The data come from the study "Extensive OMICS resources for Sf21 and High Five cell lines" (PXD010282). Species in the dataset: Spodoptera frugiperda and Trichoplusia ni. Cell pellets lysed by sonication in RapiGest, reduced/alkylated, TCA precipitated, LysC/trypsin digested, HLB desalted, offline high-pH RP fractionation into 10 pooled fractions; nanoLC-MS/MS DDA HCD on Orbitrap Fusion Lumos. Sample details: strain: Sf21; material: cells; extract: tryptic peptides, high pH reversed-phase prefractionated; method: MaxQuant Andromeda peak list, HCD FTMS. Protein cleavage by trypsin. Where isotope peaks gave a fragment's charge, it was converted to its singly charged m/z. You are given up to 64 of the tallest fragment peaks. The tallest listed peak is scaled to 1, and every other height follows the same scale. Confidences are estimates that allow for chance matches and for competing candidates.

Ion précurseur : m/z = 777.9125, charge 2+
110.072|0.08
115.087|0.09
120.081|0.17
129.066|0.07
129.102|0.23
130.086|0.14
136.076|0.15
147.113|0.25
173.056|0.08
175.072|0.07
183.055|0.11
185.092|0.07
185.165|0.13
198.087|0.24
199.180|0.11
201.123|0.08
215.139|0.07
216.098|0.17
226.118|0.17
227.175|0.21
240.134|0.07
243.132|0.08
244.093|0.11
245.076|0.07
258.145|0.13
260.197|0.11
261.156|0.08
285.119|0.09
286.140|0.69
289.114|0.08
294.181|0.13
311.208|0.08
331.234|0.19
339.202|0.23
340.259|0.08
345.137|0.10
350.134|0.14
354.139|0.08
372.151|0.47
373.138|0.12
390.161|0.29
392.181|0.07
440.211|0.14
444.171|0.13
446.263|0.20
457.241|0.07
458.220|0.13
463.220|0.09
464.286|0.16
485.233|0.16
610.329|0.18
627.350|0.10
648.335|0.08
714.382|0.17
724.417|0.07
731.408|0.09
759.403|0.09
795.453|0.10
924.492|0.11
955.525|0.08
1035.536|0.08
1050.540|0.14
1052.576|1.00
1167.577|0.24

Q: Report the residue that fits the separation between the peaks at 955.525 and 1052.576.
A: The peaks are 97.051 apart, matching proline (P) with residue mass 97.053.

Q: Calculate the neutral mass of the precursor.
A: Taking the proton mass 1.00728 off the m/z and then multiplying by 2 gives 1553.810 Da.

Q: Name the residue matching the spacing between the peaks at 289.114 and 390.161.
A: For a gap of 101.047, the match is threonine (T), with residue mass 101.048.

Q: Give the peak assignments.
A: y1 = 147.113 | y2 = 294.181 | y4 = 464.286 | y5 = 627.350 | y6 = 714.382 | y9 = 955.525 | y10 = 1052.576 | b2 = 175.072 | b3 = 289.114 | b4 = 390.161 | y1-H2O = 129.102 | y1-NH3 = 130.086 | y5-NH3 = 610.329 | b4-H2O = 372.151 | b4-NH3 = 373.138 | b5-H2O = 485.233 | internal PGA = 226.118 | internal LPGA = 339.202 | imm(F) = 120.081 | imm(Y) = 136.076

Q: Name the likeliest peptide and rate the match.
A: SSNTLPGALSYGLFK - 99%